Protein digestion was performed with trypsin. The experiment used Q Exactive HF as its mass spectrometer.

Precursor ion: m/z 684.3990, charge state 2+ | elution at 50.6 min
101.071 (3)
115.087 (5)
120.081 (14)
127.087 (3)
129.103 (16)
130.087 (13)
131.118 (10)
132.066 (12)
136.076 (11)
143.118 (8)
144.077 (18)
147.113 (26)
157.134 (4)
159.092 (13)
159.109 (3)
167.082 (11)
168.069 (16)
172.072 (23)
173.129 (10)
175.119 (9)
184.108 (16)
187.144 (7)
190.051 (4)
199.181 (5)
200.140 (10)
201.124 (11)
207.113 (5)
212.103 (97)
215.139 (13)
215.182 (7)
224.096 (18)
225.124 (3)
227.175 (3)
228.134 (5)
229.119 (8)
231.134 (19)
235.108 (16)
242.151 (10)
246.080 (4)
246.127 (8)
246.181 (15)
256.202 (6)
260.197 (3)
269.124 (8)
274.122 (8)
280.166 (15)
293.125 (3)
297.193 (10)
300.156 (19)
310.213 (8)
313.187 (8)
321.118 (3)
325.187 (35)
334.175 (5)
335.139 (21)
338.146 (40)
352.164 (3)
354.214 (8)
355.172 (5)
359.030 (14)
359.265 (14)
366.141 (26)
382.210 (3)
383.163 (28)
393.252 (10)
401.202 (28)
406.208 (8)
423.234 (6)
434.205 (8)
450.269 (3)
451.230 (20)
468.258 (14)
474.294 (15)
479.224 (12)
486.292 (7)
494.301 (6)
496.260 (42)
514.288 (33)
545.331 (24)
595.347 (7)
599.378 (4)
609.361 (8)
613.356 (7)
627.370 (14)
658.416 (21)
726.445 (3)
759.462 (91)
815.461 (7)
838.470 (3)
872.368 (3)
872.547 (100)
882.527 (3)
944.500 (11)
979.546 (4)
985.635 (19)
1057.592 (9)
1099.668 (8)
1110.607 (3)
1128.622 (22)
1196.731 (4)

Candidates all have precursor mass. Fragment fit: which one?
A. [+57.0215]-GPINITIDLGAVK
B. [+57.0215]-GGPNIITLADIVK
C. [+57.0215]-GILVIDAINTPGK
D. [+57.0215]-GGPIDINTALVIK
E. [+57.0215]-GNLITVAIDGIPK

Candidate B, [+57.0215]-GGPNIITLADIVK.

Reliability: 0.85
Fragment matches: 147.113 y1+ | 246.181 y2+ | 359.265 y3+ | 474.294 y4+ | 545.331 y5+ | 658.416 y6+ | 759.462 y7+ | 872.547 y8+ | 985.635 y9+ | 1099.668 y10+ | 1196.731 y11+ | 627.370 y12++ | 172.072 b2+ | 269.124 b3+ | 383.163 b4+ | 496.260 b5+ | 129.103 y1-H2O+ | 130.087 y1-NH3+ | 366.141 b4-NH3+ | 479.224 b5-NH3+ | 144.077 a2+ | 355.172 a4+ | 468.258 a5+ | 300.156 int. LAD | 325.187 int. PNI | 382.210 int. GPNI | 401.202 int. TLAD